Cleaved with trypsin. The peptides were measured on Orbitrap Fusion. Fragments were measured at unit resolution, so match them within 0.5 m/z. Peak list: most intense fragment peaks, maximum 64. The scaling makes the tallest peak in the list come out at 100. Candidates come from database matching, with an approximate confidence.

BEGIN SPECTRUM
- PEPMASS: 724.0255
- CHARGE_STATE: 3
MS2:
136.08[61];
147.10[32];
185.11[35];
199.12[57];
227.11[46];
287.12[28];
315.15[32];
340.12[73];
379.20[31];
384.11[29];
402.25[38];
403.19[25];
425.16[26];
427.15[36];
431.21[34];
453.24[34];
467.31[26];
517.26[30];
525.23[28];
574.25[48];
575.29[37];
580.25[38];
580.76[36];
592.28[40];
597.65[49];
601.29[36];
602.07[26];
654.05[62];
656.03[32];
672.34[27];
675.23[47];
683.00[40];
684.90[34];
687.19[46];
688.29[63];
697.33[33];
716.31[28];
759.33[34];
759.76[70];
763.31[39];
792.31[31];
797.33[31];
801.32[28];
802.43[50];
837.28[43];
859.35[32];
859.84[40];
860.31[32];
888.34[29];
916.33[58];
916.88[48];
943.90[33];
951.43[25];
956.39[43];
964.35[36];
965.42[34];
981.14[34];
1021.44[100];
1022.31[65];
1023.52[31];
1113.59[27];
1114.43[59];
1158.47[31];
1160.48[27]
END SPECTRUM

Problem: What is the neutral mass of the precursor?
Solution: The expression (m/z − 1.00728) × 3 evaluates to 2169.055 Da.

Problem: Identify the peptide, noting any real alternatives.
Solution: LPELSIAC(+57.02)QHGYLSPAEER
How sure: high
Not ruled out: none found

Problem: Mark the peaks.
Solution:
- 136.08: immonium Y
- 287.12: y2-NH3
- 340.12: b3
- 425.16: a4
- 453.24: b4
- 580.25: y10(2+)
- 601.29: y5
- 654.05: y17(3+)
- 688.29: y6
- 759.76: y13(2+)
- 801.32: y7
- 859.84: y15(2+)
- 916.33: y16(2+)
- 964.35: y8
- 1021.44: y9
- 1022.31: y9 13C
- 1158.47: y10